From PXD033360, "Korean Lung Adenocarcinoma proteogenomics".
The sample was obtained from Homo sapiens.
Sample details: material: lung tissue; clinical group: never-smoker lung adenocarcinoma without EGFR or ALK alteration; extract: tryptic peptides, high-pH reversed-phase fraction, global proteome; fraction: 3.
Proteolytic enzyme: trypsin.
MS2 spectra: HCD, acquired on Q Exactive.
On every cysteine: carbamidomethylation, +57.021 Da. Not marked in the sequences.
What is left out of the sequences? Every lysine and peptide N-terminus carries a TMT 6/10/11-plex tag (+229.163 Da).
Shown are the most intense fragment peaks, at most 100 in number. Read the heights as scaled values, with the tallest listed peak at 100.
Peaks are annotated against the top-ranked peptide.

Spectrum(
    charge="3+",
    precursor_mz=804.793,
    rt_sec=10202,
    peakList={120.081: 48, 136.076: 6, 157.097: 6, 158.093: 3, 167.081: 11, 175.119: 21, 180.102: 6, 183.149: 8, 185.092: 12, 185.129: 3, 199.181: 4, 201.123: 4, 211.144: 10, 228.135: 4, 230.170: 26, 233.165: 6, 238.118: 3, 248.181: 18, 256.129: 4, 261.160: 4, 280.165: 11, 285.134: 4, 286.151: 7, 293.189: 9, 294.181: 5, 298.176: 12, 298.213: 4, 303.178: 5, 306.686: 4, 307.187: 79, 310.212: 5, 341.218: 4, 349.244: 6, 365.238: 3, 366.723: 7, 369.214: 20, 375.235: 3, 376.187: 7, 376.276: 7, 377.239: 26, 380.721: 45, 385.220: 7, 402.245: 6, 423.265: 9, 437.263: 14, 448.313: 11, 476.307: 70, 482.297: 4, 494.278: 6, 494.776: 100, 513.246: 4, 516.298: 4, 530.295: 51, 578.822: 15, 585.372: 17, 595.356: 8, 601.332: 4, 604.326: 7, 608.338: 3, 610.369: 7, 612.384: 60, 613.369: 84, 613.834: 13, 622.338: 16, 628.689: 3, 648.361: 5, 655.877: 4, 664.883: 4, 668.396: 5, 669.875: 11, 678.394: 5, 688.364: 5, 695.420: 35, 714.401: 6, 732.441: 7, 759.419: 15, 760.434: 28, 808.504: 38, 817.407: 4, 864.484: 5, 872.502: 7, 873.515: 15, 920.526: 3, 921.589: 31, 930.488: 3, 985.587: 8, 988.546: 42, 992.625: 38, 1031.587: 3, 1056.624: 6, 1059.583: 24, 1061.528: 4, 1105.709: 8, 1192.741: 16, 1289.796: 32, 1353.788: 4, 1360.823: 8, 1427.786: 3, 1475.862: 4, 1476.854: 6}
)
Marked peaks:
* 175.119 = y1 +R
* 303.178 = y2 +Q
* 402.245 = y3 +V
* 612.384 = y5 +PI
* 759.419 = y6 +M(+15.99)
* 872.502 = y7 +I
* 985.587 = y8 +L
* 1056.624 = y9 +A
* 1353.788 = y12 +PSL
* 377.239 = b1 +F
* 476.307 = b2 +V
* 613.369 = b3 +H
* 307.187 = b3++
* 760.434 = b4 +F
* 380.721 = b4++
* 873.515 = b5 +I
* 437.263 = b5++
* 988.546 = b6 +D
* 494.776 = b6++
* 1059.583 = b7 +A
* 530.295 = b7++
* 578.822 = b8++ +P
* 622.338 = b9++ +S
* 1427.786 = b11 +LA
* 714.401 = b11++
* 158.093 = y1-NH3
* 286.151 = y2-NH3
* 385.220 = y3-NH3
* 695.420 = y6-CH4SO
* 808.504 = y7-CH4SO
* 921.589 = y8-CH4SO
* 992.625 = y9-CH4SO
* 1105.709 = y10-CH4SO
* 1192.741 = y11-CH4SO
* 1289.796 = y12-CH4SO
* 668.396 = y12-H2O++
* 1360.823 = y13-CH4SO
* 1475.862 = y14-CH4SO
* 595.356 = b3-H2O
* 669.875 = b10-H2O++
* 349.244 = a1
* 448.313 = a2
* 585.372 = a3
* 732.441 = a4
* 1031.587 = a7
* 157.097 = PS-CO internal
* 167.081 = PS-H2O internal
* 183.149 = PI-CO internal
* 185.092 = PS internal
* 185.129 = LA internal
* 201.123 = SL internal
* 211.144 = PI internal
* 228.135 = VQ internal
* 233.165 = FI-CO internal
* 238.118 = APS-H2O internal
* 256.129 = APS internal
* 261.160 = FI internal
* 280.165 = PSL-H2O internal
* 285.134 = HF internal
* 298.176 = PSL internal
* 298.213 = LAL internal
* 310.212 = PIV internal
* 341.218 = IVQ internal
* 369.214 = APSL internal
* 376.187 = FID internal
* 482.297 = PSLAL internal
* 513.246 = HFID internal
* 120.081 = imm. F
* 230.170 = cleaved tag
* 1476.854 = y14-CH4SO isotope
Match: FVHFIDAPSLALIM(+15.99)PIVQR, 99%
Theoretical neutral mass: 2411.3602 Da; Explained intensity: 88%; Bond coverage: 17 of 18; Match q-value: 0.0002; Measured neutral mass: 2411.357 Da; Residues the ladder does not order: P15-I16